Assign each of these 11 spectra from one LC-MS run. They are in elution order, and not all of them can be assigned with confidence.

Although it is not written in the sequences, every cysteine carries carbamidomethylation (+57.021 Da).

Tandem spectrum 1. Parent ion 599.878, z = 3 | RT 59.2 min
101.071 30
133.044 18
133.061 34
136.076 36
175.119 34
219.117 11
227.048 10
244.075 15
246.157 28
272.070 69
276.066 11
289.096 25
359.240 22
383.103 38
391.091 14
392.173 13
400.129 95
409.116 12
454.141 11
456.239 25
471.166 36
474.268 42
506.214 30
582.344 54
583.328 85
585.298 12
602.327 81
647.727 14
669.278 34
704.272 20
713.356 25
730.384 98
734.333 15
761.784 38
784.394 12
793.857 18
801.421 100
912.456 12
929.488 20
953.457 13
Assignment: DCDLQEDACYNCGR plus a sodium ion in place of a proton (+21.982 Da), site not determined (0.90)
Ion assignments: immonium Q = 101.07, immonium C(cam) = 133.04, immonium Y = 136.08, y1 = 175.12, b2 = 276.07, b3 = 391.09, y3 = 392.17, y4 = 506.21, y10²⁺ = 647.73, y5 = 669.28, y11²⁺ = 704.27, y12²⁺ = 761.78

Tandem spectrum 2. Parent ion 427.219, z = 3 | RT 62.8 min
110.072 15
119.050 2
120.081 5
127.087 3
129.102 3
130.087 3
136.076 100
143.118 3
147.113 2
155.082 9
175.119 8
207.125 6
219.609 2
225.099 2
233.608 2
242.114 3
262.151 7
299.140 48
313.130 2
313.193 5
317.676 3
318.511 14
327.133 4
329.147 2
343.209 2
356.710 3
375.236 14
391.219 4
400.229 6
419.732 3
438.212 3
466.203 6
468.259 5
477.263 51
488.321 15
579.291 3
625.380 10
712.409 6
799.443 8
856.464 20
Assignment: YYPGSSHLISR (0.99)
Ion assignments: immonium H = 110.07, PG-CO internal = 127.09, immonium Y = 136.08, PG internal = 155.08, y1 = 175.12, SH internal = 225.10, PGS internal = 242.11, y2 = 262.15, a2 = 299.14, y5²⁺ = 313.19, y9³⁺ = 318.51, b2 = 327.13, PGSS internal = 329.15, y6²⁺ = 356.71, y3 = 375.24, y7-H2O²⁺ = 391.22, y7²⁺ = 400.23, y8-H2O²⁺ = 419.73, PGSSH internal = 466.20, y9-H2O²⁺ = 468.26, y9²⁺ = 477.26, y4 = 488.32, PGSSHL internal = 579.29, y5 = 625.38, y6 = 712.41, y7 = 799.44, y8 = 856.46

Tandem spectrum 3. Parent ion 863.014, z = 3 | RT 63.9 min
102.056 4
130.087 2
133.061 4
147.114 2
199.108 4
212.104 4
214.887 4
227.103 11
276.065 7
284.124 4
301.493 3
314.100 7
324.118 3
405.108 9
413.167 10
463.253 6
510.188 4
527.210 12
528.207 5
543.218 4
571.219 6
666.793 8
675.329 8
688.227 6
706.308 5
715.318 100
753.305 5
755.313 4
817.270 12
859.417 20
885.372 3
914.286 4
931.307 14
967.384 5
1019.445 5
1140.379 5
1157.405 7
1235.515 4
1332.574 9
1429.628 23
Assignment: DCEPDAENPEPPSECPSPDTSQK at M+1 (0.99)
Ion assignments: immonium E = 102.06, y1-NH3 = 130.09, y1 = 147.11, EP-CO internal = 199.11, NP internal = 212.10, EP internal = 227.10, b2 = 276.07, PDA internal = 284.12, b3 = 405.11, EPDA internal = 413.17, y4 = 463.25, PDAEN internal = 527.21, PPSEC internal = 571.22, y12²⁺ = 666.79, y6 = 675.33, b6 = 688.23, y13-H2O²⁺ = 706.31, y13²⁺ = 715.32, b7 = 817.27, y8 = 859.42, b8-NH3 = 914.29, b8 = 931.31, y9 = 1019.45, b10-NH3 = 1140.38, b10 = 1157.41, y11 = 1235.52, y12 = 1332.57, y13 = 1429.63

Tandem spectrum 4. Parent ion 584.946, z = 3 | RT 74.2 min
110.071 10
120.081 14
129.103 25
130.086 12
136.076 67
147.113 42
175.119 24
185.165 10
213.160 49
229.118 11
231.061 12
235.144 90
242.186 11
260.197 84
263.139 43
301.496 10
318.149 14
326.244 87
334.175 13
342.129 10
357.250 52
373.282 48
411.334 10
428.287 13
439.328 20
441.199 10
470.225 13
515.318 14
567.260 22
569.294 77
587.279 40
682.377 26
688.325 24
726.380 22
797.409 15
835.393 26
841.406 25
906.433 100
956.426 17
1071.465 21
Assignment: KPDEVLDDDD[Dehydrated]GGSAPLK (0.75) or KPDEVLDDD[Dehydrated]DGGSAPLK (0.05)
These differ only in where the modification sits.
Ion assignments (first sequence): y1-H2O = 129.10, y1-NH3 = 130.09, y1 = 147.11, y2-H2O = 242.19, y2 = 260.20, PDE internal = 342.13, y3 = 357.25, y4 = 428.29, PDEV internal = 441.20, b4 = 470.23, y5 = 515.32, b5 = 569.29, b6 = 682.38, y8 = 726.38, b7 = 797.41, y9 = 841.41, y10 = 956.43, y11 = 1071.47

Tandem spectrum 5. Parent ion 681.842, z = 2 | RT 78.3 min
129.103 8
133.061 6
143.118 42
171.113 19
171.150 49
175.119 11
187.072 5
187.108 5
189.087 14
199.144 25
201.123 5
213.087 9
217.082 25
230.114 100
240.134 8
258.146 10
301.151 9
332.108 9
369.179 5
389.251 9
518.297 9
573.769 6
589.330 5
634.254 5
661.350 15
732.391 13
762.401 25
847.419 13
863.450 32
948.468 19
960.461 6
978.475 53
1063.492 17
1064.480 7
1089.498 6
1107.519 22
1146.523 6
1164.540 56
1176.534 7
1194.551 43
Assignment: VVTDTDE[Methyl]TELAR (0.85)
Ion assignments: a2 = 171.15, y1 = 175.12, b2 = 199.14, DTD internal = 332.11, y10-H2O²⁺ = 573.77, y5 = 589.33, y6 = 732.39, y7 = 847.42, y8 = 948.47, y9 = 1063.49, y10-H2O = 1146.52, y10 = 1164.54

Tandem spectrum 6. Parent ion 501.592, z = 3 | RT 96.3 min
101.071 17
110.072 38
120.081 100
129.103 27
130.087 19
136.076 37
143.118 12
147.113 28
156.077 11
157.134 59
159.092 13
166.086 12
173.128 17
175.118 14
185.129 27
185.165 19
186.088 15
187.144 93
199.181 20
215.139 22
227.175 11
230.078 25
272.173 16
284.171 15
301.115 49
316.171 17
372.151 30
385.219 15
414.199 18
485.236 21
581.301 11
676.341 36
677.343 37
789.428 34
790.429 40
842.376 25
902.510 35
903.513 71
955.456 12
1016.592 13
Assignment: TLFSVINN[Deamidated]SHNQK (0.25) or TLFSVIN[Deamidated]NSHNQK (0.20) or TLFSVINNSHN[Deamidated]QK (0.15) or TLFSVINNSHNQ[Deamidated]K (0.10)
These differ only in where the modification sits.
Ion assignments (first sequence): immonium Q = 101.07, immonium H = 110.07, immonium F = 120.08, y1-H2O = 129.10, y1-NH3 = 130.09, y1 = 147.11, a2 = 187.14, b2 = 215.14, y7 = 842.38, y8 = 955.46

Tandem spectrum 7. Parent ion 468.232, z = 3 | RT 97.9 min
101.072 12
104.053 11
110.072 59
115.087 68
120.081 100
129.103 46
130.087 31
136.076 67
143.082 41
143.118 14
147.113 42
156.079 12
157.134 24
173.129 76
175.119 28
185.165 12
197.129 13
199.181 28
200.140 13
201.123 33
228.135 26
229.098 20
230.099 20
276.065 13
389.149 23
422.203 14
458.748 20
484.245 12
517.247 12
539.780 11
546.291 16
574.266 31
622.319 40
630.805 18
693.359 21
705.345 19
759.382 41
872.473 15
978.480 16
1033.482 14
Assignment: AALN[Deamidated]CIHSLSGMK (0.70)
Ion assignments: immonium M = 104.05, immonium H = 110.07, a2 = 115.09, y1-H2O = 129.10, y1-NH3 = 130.09, b2 = 143.08, y1 = 147.11, LN[Deamidated]C internal = 389.15, y4 = 422.20, y10²⁺ = 574.27, y6 = 622.32, y11²⁺ = 630.81, y7 = 759.38, y8 = 872.47

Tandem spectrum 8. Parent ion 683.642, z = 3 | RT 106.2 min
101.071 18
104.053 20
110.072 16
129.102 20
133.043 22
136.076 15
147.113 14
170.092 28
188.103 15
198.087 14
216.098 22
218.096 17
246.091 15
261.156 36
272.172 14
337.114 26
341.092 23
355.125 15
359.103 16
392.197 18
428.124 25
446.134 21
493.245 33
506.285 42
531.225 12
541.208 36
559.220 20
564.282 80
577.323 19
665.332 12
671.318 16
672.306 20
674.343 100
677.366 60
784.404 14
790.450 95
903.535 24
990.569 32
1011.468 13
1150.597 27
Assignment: NMEVYHYVTDSMAPHPR at M+2 (0.75)
Ion assignments: immonium M = 104.05, immonium H = 110.07, immonium Y = 136.08, a2 = 218.10, b2 = 246.09, y2 = 272.17, y4 = 506.29, y5 = 577.32, y9 = 1011.47

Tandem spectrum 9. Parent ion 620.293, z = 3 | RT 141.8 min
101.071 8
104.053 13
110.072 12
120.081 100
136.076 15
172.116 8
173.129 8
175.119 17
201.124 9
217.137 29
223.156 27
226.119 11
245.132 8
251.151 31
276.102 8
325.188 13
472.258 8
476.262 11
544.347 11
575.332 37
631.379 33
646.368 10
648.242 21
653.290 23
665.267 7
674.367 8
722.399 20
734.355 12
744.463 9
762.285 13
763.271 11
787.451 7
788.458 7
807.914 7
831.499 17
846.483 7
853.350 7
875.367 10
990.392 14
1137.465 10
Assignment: HIPGAVFFDID[Dehydrated]QCSDR (0.90)
Ion assignments: immonium Q = 101.07, immonium H = 110.07, immonium F = 120.08, y1 = 175.12, a2 = 223.16, PGA internal = 226.12, b2 = 251.15, PGAV internal = 325.19, PGAVF internal = 472.26, b5 = 476.26, b6 = 575.33, y5-NH3 = 648.24, y5 = 665.27, b7 = 722.40, y6 = 762.29, y7 = 875.37, y8 = 990.39, y9 = 1137.47

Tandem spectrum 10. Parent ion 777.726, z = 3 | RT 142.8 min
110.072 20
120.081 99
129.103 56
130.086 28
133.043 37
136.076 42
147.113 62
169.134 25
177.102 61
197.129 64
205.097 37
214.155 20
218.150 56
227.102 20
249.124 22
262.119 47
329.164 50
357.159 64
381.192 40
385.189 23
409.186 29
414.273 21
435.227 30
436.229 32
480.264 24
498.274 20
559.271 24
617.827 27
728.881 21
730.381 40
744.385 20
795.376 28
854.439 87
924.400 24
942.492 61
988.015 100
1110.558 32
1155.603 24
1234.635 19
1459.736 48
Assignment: [Delta:H(2)C(2)]-LGCPGFTLPEYKPTPVEGGASK (0.40)
Ion assignments: immonium F = 120.08, y1-H2O = 129.10, y1-NH3 = 130.09, immonium C(cam) = 133.04, immonium Y = 136.08, y1 = 147.11, a2 = 169.13, GF-CO internal = 177.10, b2 = 197.13, GF internal = 205.10, PE internal = 227.10, FT internal = 249.12, a3 = 329.16, b3 = 357.16, y14²⁺ = 730.38, y8 = 744.39, y10 = 942.49, y19²⁺ = 988.02, y14 = 1459.74

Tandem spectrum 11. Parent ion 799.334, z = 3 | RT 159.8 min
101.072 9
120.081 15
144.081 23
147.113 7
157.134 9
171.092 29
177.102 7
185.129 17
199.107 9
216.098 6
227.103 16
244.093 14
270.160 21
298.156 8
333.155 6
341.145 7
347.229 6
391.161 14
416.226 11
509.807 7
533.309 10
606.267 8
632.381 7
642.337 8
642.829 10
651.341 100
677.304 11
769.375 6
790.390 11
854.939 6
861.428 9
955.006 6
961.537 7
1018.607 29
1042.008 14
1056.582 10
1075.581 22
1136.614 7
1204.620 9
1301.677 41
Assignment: GFQWVTGDTGTDYDNWVPSGR with a calcium ion in place of two protons (+37.947 Da); the site is not settled (0.30)
Ion assignments: immonium Q = 101.07, immonium F = 120.08, a2 = 177.10, b3 = 333.16, y4 = 416.23

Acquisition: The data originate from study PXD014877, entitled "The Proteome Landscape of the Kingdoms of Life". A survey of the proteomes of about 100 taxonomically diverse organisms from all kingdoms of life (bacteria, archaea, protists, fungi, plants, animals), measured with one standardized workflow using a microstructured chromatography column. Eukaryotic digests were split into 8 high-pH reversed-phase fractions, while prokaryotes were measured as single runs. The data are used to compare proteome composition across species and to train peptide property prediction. Experimental condition: organism: Gallus gallus; fraction: high-pH fraction 7. The sample was digested using trypsin. Precursors were fragmented using HCD; instrument: Q Exactive.